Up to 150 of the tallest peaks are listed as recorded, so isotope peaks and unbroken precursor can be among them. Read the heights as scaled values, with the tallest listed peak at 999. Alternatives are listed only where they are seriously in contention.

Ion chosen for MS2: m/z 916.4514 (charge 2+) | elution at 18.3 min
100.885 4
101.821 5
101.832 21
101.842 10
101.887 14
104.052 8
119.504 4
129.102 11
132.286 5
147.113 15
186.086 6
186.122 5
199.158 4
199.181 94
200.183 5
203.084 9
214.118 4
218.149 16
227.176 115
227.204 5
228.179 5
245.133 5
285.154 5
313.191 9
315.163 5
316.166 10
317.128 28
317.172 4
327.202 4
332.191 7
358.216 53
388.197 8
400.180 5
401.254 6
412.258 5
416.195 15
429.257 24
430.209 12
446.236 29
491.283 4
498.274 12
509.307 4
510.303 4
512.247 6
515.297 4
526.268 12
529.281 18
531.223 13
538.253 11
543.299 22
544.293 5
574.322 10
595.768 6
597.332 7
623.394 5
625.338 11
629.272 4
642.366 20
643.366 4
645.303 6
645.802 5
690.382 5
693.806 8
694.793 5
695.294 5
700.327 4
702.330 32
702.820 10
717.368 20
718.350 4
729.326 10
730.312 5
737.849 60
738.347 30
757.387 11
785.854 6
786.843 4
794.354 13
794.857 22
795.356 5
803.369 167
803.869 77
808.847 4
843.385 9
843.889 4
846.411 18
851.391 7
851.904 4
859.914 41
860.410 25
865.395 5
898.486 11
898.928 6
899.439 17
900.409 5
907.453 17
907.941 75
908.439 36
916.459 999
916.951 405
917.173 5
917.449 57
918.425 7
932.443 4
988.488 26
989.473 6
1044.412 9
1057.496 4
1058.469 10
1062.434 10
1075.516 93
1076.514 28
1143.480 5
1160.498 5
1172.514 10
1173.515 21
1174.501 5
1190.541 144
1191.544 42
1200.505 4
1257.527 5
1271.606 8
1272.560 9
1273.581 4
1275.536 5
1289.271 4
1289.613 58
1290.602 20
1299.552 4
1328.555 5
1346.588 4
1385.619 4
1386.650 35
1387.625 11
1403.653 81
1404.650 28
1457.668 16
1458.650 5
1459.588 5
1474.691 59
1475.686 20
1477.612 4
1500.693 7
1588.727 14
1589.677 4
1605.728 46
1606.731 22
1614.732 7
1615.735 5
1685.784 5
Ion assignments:
147.113: y1
218.149: y2
332.191: y3
446.236: y4
717.368: y6
846.411: y7
988.488: y9
1075.516: y10
538.253: y10++
1190.541: y11
595.768: y11++
1289.613: y12
645.303: y12++
1403.653: y13
702.330: y13++
1474.691: y14
737.849: y14++
1605.728: y15
803.369: y15++
859.914: y16++
227.176: b2
358.216: b3
429.257: b4
543.299: b5
642.366: b6
757.387: b7
1386.650: b13
1500.693: b14
1614.732: b15
1685.784: b16
843.385: b16++
129.102: y1-H2O
315.163: y3-NH3
700.327: y6-NH3
899.439: y8-H2O
900.409: y8-NH3
1057.496: y10-H2O
1058.469: y10-NH3
1172.514: y11-H2O
1173.515: y11-NH3
1271.606: y12-H2O
1272.560: y12-NH3
1385.619: y13-H2O
693.806: y13-NH3++
1457.668: y14-NH3
729.326: y14-NH3++
1588.727: y15-NH3
794.354: y15-H2O++
794.857: y15-NH3++
851.391: y16-NH3++
526.268: b5-NH3
625.338: b6-NH3
199.181: a2
907.453: prec-H2O++
907.941: prec-NH3++
916.459: prec++
186.086: int(AN)
186.122: int(NV-CO)
203.084: int(MA)
214.118: int(NV)
245.133: int(IM)
285.154: int(ANV)
317.128: int(MAN)
400.180: int(ANVD)
416.195: int(MANV)
430.209: int(IMAN)
104.052: imm(M)
200.183: a2 M+1
228.179: b2 M+1
643.366: b6 M+1
645.802: y12++ M+1
738.347: y14++ M+1
795.356: y15-NH3++ M+1
803.869: y15++ M+1
843.889: b16++ M+1
860.410: y16++ M+1
908.439: prec-NH3++ M+1
1076.514: y10 M+1
1191.544: y11 M+1
1404.650: y13 M+1
1475.686: y14 M+1
1606.731: y15 M+1
1615.735: b15 M+1
Putative IDs:
#1 IIMANVDSAAERDNNAK, 99%
Calculated mass: 1830.8894 Da
Mass error: -0.6 ppm
Explained intensity: 78%
Backbone bonds with an ion: 14 of 16
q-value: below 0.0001
Source protein: DUF1573 domain-containing protein (Celly_0128, F0RG03)
Location: 28-44
Organism: Cellulophaga lytica
Observed mass: 1830.888 Da

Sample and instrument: Species in the dataset: Cellulophaga lytica and Pseudosulfitobacter pseudonitzschiae. Recorded for this sample: material: cells from agar colonies; medium: RMAR agar (1.2% agar). Protease: trypsin. Measured on Orbitrap Exploris 480 (HCD).